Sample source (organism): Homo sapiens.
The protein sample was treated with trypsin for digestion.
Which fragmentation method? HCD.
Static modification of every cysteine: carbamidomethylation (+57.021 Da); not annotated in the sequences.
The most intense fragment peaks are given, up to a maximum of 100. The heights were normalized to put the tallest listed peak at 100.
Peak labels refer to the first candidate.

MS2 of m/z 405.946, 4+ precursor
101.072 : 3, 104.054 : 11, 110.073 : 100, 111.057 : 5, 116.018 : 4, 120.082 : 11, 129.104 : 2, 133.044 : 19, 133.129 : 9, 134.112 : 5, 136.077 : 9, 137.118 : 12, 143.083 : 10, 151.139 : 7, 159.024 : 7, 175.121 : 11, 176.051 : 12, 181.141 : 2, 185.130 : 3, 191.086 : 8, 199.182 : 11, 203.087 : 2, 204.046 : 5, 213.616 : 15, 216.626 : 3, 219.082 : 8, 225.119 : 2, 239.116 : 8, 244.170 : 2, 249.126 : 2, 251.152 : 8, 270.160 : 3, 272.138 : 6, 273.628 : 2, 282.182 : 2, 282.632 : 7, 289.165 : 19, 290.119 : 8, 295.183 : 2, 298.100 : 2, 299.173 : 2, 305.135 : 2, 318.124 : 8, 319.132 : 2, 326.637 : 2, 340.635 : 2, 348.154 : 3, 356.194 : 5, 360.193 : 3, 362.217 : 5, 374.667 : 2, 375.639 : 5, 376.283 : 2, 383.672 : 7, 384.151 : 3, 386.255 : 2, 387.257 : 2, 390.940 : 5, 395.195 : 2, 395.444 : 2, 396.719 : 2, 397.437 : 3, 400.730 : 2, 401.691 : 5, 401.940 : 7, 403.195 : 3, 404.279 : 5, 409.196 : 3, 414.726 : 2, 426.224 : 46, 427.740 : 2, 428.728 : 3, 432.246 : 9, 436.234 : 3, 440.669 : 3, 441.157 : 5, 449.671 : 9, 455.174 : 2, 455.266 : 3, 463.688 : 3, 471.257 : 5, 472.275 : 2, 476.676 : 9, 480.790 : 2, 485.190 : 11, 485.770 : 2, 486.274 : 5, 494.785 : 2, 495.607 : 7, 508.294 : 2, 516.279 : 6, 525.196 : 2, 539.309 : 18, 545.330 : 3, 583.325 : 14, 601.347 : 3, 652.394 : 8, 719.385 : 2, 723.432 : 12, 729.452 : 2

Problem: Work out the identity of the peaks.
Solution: [(104.054, "immonium M"), (110.073, "immonium H"), (133.044, "immonium C(cam)"), (175.121, "y1"), (176.051, "a1"), (185.130, "int AL"), (191.086, "int SM-28"), (203.087, "int MA"), (204.046, "b1"), (213.616, "y3^2"), (219.082, "int SM"), (239.116, "int HT"), (251.152, "int IH"), (270.160, "y4^2"), (272.138, "y2-17"), (289.165, "y2"), (290.119, "int SMA"), (340.635, "b5^2"), (360.193, "y9^3"), (362.217, "y6^2"), (384.151, "b6^2"), (401.691, "parent-17^4"), (401.940, "parent-17^4 iso1"), (409.196, "y3-17"), (426.224, "y3"), (427.740, "y7^2"), (440.669, "b7-18^2"), (449.671, "b7^2"), (471.257, "y8^2"), (485.190, "b8^2"), (525.196, "b4-18"), (539.309, "y4"), (652.394, "y5"), (723.432, "y6")]

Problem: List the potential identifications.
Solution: [Carbamyl]-CHTTHSMALIHNR, probability 99%

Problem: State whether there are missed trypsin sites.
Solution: There are none.